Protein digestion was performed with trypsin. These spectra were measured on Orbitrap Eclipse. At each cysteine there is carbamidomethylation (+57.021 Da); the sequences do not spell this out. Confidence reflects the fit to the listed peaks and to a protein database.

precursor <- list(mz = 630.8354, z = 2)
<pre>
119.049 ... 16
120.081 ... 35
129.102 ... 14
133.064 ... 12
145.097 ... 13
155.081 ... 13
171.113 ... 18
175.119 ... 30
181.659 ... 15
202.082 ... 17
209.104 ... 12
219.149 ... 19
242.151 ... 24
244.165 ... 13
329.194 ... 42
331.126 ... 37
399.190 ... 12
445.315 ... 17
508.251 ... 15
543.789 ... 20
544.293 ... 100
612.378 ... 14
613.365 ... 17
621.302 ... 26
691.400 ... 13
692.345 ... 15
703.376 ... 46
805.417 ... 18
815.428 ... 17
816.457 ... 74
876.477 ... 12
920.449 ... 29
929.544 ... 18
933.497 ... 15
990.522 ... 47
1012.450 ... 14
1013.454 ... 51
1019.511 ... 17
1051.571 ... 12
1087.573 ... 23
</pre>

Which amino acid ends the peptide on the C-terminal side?
Arginine, R.

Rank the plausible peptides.
LGAVDLAPYEGR, confident, 99%

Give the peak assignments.
175.119 is y1, 920.449 is y8, 621.302 is y5, 242.151 is b3, 805.417 is y7, 171.113 is b2, 1019.511 is y9, 692.345 is y6
Probably co-isolated: SNEILAATGIDR [z=2] - 202.082 is b2, 331.126 is b3, 703.376 is y7, 816.457 is y8, 929.544 is y9